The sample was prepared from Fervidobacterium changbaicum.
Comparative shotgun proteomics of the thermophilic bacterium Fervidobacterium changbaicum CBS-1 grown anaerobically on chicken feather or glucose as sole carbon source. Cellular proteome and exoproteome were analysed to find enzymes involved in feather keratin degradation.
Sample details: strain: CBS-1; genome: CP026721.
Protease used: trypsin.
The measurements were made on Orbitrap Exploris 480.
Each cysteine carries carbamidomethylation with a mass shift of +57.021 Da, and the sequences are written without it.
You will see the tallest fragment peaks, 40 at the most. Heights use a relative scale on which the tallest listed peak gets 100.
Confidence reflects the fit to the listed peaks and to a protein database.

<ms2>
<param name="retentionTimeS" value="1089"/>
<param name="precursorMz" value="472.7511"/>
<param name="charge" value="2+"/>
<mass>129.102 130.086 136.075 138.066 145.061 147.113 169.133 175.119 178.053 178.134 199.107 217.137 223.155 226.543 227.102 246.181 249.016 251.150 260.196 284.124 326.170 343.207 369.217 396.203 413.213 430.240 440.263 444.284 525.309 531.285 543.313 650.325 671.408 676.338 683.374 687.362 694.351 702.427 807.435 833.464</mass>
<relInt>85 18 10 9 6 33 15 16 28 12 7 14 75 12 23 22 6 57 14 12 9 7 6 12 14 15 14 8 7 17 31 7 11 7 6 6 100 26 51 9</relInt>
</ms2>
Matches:
  HLYTPTGR | 99%
Modifications: none; Chemical formula: C42H65N13O12; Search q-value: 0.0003; Protein: DNA mismatch repair protein MutL (CBS1_07410, A0ABX5QT01); Residues: 356-363; Taxon: Fervidobacterium changbaicum
Identified fragments: 136.075 (immonium Y); 175.119 (y1+); 199.107 (TP internal); 223.155 (a2+); 251.150 (b2+); 396.203 (b3-H2O+); 413.213 (y4-NH3+); 430.240 (y4+); 531.285 (y5+); 676.338 (y6-H2O+); 694.351 (y6+); 807.435 (y7+)